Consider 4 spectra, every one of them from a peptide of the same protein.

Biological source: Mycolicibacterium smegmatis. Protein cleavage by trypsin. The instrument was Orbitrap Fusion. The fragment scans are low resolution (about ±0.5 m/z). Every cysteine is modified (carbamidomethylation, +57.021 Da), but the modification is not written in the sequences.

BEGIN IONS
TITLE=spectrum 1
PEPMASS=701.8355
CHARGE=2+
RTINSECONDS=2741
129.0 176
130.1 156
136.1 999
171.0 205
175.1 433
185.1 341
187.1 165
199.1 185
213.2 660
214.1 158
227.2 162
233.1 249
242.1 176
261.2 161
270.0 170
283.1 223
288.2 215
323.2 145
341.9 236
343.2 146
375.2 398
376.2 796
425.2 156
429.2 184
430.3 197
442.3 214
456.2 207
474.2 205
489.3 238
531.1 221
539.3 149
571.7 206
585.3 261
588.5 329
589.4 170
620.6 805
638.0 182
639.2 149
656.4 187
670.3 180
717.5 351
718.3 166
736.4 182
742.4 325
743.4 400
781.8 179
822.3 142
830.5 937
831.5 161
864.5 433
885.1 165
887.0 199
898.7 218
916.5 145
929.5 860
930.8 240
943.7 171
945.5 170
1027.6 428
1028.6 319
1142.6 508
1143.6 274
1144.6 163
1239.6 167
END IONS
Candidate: YPDYFEVGREK
Estimated probability: 98%
Alternatives: none
Annotated peaks:
489.3: y4
588.5: y5
717.5: y6
864.5: y7
1027.6: y8
1142.6: y9
1239.6: y10
620.6: y10^2
261.2: b2
376.2: b3
539.3: b4
233.1: a2
589.4: y5 iso1
718.3: y6 iso1
1028.6: y8 iso1
1143.6: y9 iso1

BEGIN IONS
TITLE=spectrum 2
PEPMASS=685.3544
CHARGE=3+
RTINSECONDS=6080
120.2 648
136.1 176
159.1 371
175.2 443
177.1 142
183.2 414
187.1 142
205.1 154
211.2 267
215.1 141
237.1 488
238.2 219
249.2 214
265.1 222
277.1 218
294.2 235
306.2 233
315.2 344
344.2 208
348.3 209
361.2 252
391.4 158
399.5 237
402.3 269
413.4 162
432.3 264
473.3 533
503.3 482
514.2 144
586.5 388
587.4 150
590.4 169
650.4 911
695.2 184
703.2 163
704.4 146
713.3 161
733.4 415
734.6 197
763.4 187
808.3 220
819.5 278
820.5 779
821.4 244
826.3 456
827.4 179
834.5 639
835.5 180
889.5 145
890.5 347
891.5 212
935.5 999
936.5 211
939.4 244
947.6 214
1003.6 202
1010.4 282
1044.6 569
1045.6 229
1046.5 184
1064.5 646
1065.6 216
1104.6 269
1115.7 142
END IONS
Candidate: ECGHDNLIAPLTFLAVAGR
Estimated probability: 99%
Alternatives: none
Annotated peaks:
175.2: y1
402.3: y4
473.3: y5
237.1: y5^2
586.5: y6
733.4: y7
834.5: y8
947.6: y9
1044.6: y10
1115.7: y11
713.3: b6
826.3: b7
939.4: b8
1010.4: b9
215.1: y2-NH3
695.2: b6-H2O
808.3: b7-H2O
120.2: immonium F
587.4: y6 iso1
734.6: y7 iso1
827.4: b7 iso1
835.5: y8 iso1
1045.6: y10 iso1

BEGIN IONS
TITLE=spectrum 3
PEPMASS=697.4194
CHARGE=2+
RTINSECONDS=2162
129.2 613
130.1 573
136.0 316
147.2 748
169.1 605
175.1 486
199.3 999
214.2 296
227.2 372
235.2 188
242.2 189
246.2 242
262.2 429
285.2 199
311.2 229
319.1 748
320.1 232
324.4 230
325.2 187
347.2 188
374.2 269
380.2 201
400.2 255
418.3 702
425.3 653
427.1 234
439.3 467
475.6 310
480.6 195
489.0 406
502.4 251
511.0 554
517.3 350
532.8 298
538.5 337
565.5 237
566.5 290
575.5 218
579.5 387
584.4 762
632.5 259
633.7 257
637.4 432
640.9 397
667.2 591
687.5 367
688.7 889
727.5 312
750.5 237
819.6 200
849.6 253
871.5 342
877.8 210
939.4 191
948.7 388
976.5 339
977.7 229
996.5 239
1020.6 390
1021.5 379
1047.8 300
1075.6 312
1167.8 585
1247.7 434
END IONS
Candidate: LIFHRPIVVGDK
Estimated probability: 99%
Alternatives: none
Annotated peaks:
147.2: y1
262.2: y2
319.1: y3
418.3: y4
517.3: y5
727.5: y7
1020.6: y9
511.0: y9^2
1167.8: y10
584.4: y10^2
640.9: y11^2
227.2: b2
374.2: b3
667.2: b5
877.8: b7
976.5: b8
489.0: b8^2
1075.6: b9
538.5: b9^2
1247.7: b11
129.2: y1-H2O
400.2: y4-H2O
575.5: y10-H2O^2
199.3: a2
849.6: a7
688.7: parent-H2O^2

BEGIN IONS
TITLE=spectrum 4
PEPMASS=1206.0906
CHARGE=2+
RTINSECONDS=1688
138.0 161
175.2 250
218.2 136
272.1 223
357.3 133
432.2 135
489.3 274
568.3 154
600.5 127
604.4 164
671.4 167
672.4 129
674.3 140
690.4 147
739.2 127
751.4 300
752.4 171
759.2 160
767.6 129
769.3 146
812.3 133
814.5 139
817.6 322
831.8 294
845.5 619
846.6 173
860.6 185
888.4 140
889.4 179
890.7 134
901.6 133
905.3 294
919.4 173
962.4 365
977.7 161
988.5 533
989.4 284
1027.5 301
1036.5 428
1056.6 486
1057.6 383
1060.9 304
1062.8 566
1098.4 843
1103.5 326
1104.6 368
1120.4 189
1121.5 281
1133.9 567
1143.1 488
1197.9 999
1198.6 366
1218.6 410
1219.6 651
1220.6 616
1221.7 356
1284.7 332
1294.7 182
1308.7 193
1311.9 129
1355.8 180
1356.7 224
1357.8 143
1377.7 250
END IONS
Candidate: VREFSAAVKDDHPAHFDEAAAK
Estimated probability: 99%
Alternatives: none
Annotated peaks:
218.2: y2
489.3: y5
604.4: y6
751.4: y7
888.4: y8
1056.6: y10
1308.7: y12
690.4: b6
860.6: b8
988.5: b9
1103.5: b10
1218.6: b11
1355.8: b12
272.1: y3-NH3
357.3: a3
1197.9: parent-NH3^2
752.4: y7 iso1
989.4: b9 iso1
1057.6: y10 iso1

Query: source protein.
UPF0336 protein MSMEG_0948 (MSMEG_0948, A0QR13).

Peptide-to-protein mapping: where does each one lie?
YPDYFEVGREK (14-24), VREFSAAVKDDHPAHFDEAAAK (25-46), ECGHDNLIAPLTFLAVAGR (47-65), LIFHRPIVVGDK (91-102).

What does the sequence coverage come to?
covered=64; length=177 residues; coverage=36%